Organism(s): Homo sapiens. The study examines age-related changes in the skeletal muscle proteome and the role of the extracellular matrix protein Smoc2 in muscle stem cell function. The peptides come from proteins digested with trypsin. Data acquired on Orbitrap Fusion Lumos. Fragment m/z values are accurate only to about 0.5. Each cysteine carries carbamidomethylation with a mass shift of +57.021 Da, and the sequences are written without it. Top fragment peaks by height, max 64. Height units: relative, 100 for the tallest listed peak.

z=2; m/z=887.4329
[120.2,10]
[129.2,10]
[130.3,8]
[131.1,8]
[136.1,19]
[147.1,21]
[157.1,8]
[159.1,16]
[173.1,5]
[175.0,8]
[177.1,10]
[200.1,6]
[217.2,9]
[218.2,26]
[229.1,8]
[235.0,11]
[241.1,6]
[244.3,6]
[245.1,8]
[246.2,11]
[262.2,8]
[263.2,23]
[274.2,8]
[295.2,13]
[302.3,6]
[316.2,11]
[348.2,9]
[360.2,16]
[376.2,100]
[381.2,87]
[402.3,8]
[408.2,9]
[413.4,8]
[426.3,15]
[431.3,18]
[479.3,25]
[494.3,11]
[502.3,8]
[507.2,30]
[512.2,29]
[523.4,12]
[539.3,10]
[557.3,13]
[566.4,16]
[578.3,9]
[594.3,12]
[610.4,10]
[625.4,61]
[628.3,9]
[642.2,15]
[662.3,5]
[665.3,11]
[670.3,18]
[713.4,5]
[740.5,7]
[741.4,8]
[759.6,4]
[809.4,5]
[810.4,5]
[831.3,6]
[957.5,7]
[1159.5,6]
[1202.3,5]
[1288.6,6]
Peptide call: EDAATFSSLRAMFATR [0.75]; alternatively something else [0.25]
Observed mass: 1772.851 Da
Peak identities: 120.2 immonium F; 157.1 y1-H2O; 175.0 y1; 217.2 a2; 245.1 b2; 316.2 b3; 494.3 y4; 625.4 y5; 809.4 b8